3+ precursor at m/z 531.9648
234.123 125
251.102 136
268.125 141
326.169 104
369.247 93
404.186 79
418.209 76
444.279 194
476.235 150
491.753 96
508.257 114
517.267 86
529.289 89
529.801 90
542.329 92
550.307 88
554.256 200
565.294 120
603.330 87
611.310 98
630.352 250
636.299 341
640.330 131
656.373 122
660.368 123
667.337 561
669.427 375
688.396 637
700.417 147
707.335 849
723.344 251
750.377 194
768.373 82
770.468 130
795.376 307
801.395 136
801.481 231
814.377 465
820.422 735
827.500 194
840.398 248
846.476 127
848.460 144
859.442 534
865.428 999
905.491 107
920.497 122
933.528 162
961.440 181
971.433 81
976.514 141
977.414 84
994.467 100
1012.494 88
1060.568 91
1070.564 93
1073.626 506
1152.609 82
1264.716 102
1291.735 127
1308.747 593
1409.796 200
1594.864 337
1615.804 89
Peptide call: PSTPLDGVGTPKPLSK
Match confidence: fair, 75%
Lower-ranked matches: none found
Peaks accounted for:
268.125  b_3-H2O
444.279  y_4
611.310  b_6
669.427  y_6
770.468  y_7
827.500  y_8
1291.735  y_13-NH3
1308.747  y_13
1409.796  y_14

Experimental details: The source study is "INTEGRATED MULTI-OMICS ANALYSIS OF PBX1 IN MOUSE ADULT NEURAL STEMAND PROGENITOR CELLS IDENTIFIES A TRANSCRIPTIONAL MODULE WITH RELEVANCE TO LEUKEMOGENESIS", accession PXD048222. Species: Mus musculus. The proteins were cleaved with trypsin. Spectra were acquired on timsTOF Pro 2. These are deconvoluted peaks, so an ion of higher charge, the precursor included, can appear at its 1+ m/z.